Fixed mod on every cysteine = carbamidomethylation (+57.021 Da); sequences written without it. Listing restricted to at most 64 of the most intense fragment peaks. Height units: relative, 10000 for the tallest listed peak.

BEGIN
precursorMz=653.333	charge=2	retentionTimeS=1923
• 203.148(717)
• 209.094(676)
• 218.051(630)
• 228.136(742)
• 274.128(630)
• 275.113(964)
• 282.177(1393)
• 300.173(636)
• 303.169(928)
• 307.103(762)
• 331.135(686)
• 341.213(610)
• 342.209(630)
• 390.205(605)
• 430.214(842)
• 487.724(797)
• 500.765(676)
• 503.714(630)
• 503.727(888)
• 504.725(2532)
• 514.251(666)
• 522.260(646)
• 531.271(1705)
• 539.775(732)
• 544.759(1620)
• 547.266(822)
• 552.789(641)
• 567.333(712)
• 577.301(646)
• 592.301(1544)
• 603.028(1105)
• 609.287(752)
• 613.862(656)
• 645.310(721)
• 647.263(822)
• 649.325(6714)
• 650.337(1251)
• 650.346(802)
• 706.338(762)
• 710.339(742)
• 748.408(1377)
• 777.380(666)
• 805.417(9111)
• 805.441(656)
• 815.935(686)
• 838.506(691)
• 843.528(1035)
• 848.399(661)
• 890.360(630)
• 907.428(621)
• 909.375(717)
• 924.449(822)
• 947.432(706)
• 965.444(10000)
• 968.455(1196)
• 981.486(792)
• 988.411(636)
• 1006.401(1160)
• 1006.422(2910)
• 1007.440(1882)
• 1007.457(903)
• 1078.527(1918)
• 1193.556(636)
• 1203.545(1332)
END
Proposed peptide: INICGVGTTGSAR
Certainty: 0.99
Theoretical neutral mass: 1304.6507 Da | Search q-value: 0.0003 | Protein match: ATPase BadF/BadG/BcrA/BcrD type domain-containing protein (NEF87_002901, A0ABY6HSX5) | Neutral mass: 1304.651 Da | Order taken from the database: I1-N2, G10-R13
Fragment assignments: 228.136 b2; 341.213 b3; 390.205 y4; 430.214 internal ICGV; 539.775 y11^2+; 592.301 y6; 649.325 y7; 748.408 y8; 805.417 y9; 947.432 y10-H2O; 965.444 y10; 1078.527 y11

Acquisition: Origin (species): Candidatus Lokiarchaeum ossiferum. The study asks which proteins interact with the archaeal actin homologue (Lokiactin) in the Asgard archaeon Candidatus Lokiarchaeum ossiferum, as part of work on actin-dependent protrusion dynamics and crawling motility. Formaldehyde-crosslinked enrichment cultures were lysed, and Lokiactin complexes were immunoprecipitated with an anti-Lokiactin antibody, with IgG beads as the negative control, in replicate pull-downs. Conditions of this sample: material: formaldehyde-crosslinked cell lysate; treatment: anti-Lokiactin antibody pull-down; extract: immunoprecipitation, on-bead digest. The proteins underwent trypsin digestion. These spectra were measured on timsTOF HT.